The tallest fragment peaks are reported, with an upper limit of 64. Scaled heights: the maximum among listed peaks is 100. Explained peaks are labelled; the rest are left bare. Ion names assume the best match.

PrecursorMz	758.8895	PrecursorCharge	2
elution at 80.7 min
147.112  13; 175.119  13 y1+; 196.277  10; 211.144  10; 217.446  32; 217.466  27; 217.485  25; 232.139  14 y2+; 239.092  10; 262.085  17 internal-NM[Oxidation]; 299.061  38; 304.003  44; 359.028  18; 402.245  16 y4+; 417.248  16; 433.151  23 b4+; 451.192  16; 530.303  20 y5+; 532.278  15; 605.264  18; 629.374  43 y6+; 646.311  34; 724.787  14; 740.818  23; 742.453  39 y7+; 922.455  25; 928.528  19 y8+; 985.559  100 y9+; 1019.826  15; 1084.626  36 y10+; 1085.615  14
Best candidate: GNNM[Oxidation]VGWIVQGLGR [confident]
Elemental formula: C65H105N21O19S; Calculated monoisotopic mass: 1515.7616 Da; Precursor error: +1.9 ppm; Matched intensity: 45%; Backbone bonds with an ion: 9 of 13; Source protein: Uncharacterized protein cngb1a isoform X1 (cngb1a, A0A8M3AS70); Position in protein: 279-292; Measured neutral mass: 1515.764 Da; Order not shown by the fragments: G1-M4, G11-L12

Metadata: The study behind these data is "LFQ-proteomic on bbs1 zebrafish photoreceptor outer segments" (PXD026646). The specimen is from Danio rerio. Conditions of this sample: material: photoreceptor outer segments (retina); genotype: wild type sibling; time: adult, 5 months; extract: sucrose gradient enriched outer segments. Proteolysis: trypsin. Spectra were acquired by HCD fragmentation; the instrument was Q Exactive HF.